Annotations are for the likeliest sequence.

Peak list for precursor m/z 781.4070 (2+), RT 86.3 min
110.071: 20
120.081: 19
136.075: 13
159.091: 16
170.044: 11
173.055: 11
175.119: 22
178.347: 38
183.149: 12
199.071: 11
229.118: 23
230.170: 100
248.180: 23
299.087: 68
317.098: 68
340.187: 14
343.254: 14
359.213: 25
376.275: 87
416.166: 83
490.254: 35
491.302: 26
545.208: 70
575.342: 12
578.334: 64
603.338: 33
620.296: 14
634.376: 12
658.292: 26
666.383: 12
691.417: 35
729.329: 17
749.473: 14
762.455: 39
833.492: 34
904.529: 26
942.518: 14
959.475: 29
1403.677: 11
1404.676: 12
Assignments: y(1) +R 175.12, y(4) +WVC(cam) 620.30, y(7) +PIE 959.48, b(1) +(tmt)-E 359.21, b(2) +M 490.25, b(3) +I 603.34, b(6) +PIE 942.52, a(3) 575.34, imm(W) 159.09, cleaved tag 230.17
Putative IDs: {"(tmt)-EMIPIEWVC(cam)R": "99%"}
Mods: a TMT 6/10/11-plex tag on the N-terminus and carbamidomethylation on C9
Chemical formula: C67[13C]4H113N16[15N]O18S2
Calculated monoisotopic mass: 1560.7995 Da
Precursor mass error: -0.1 ppm
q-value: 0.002
Order not fixed by the main ion series: P4-E6, W7-C9

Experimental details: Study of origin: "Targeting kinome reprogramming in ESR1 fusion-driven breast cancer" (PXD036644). Species in the dataset: Homo sapiens and Mus musculus. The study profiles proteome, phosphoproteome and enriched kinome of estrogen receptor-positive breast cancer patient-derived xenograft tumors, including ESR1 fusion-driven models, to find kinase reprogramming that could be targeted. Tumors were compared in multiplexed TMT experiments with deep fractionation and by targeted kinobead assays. Sample details: material: patient-derived xenograft tumor; clinical group: ER-positive breast cancer; fraction: 05. Peptides were generated by digestion with trypsin. Spectra from LTQ Orbitrap, fragmentation method HCD.